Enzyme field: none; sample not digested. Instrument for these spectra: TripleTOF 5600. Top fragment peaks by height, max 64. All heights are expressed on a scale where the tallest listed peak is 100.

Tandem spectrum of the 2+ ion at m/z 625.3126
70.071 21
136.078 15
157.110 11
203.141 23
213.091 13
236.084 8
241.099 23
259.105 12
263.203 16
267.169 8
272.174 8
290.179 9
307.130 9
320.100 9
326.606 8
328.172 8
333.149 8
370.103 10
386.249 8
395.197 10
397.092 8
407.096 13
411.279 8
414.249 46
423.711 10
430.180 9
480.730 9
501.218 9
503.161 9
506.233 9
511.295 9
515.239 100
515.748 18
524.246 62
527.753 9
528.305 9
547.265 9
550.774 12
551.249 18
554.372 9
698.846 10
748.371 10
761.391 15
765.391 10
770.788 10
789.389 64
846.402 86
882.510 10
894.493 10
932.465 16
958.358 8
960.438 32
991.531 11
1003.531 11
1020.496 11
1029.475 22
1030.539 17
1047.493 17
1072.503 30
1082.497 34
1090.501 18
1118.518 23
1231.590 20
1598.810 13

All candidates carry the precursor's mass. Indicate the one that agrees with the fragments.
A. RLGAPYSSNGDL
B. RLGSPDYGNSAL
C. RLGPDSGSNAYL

B
b and y ions matched to peaks: 1 for A, 12 for B and 1 for C.

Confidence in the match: 99%
Fragment annotation: Y immonium = 136.078, y2 = 203.141, int. GNS = 259.105, a4 = 386.249, b7++ = 395.197, b4 = 414.249, b8++ = 423.711, b9++ = 480.730, b5 = 511.295, b10-H2O++ = 515.239, b10++ = 524.246, b11-NH3++ = 551.249, a7 = 761.391, b7 = 789.389, b8 = 846.402, b9 = 960.438, b10-H2O = 1029.475, b10 = 1047.493, b11 = 1118.518